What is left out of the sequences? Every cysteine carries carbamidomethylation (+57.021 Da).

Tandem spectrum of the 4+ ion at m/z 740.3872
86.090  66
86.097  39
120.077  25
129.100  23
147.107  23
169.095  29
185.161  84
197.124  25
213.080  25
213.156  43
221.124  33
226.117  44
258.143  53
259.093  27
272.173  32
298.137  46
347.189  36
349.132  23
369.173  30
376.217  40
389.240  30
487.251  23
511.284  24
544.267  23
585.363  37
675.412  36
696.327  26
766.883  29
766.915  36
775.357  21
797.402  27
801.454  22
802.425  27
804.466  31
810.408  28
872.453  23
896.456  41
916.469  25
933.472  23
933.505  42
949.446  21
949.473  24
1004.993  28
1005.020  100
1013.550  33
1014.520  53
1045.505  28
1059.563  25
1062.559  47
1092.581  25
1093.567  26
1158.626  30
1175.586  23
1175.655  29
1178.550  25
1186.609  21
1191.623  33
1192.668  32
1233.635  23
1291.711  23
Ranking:
1) ASALSEHISPVVVIPAEASSPDSEPVLEK (fairly confident)
Formula: C130H212N32O46 | Theoretical neutral mass: 2957.5233 Da | Error: -1.2 ppm | Bond coverage: 7 of 28 | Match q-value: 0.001 | Measured neutral mass: 2957.520 Da
Fragment matches:
258.14: y2-H2O
896.46: b9
86.10: L/I immonium
585.36: y5
1191.62: b12
389.24: y3
696.33: b7
916.47: y8
1092.58: b11

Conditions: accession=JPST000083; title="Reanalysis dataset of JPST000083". The sample was taken from Homo sapiens. Sample conditions: strain: 414C2 induced pluripotent stem cell line; material: cells. Digested with trypsin. Instrument | TripleTOF 5600.